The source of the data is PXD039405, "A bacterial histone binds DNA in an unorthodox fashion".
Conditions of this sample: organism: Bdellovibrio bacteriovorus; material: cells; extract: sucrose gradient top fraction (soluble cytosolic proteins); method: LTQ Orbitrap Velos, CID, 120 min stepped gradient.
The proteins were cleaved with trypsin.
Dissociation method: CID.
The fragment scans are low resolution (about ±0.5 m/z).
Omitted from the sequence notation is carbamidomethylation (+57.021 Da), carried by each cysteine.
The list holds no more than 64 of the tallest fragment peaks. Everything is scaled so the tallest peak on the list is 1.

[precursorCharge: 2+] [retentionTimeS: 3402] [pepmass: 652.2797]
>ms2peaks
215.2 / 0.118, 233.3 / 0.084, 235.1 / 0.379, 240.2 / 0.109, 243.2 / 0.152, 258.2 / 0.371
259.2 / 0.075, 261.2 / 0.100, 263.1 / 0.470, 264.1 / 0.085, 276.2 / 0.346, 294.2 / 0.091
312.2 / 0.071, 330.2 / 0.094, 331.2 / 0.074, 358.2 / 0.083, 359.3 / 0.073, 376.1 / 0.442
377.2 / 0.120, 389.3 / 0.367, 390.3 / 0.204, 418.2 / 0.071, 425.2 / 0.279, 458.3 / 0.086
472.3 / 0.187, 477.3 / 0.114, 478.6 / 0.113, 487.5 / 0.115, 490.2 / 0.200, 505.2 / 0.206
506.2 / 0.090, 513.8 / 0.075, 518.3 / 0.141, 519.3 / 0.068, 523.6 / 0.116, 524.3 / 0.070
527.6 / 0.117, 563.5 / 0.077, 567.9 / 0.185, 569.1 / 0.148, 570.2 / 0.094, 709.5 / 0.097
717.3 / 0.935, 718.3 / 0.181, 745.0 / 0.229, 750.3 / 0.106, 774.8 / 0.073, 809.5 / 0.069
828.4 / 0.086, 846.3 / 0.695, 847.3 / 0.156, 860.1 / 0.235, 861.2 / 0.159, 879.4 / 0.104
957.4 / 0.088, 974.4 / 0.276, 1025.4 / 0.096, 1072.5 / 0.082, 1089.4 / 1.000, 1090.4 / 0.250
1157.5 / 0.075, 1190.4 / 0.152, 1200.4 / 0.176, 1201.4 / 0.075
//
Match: LTDQEYEMM(ox)K
Match probability: 70%
Next best: LTDQEYEM(ox)MK (30%)
The site of the modification is ambiguous.
Source protein: Putative integral membrane protein containing HD domain (Bd2421, Q6MKH2) | Residues: 83-92 | Neutral mass: 1302.545 Da
Fragment matches (best match): y2 294.2, y3 425.2, y5 717.3, y6 846.3, y7 974.4, y8 1089.4, y9 1190.4, b2 215.2, b3 330.2, b4 458.3, b6 750.3, b7 879.4, b9 1157.5, y2-H2O 276.2, y6-H2O 828.4, y7-NH3 957.4, b3-H2O 312.2, y5 isotope 718.3, y6 isotope 847.3, y8 isotope 1090.4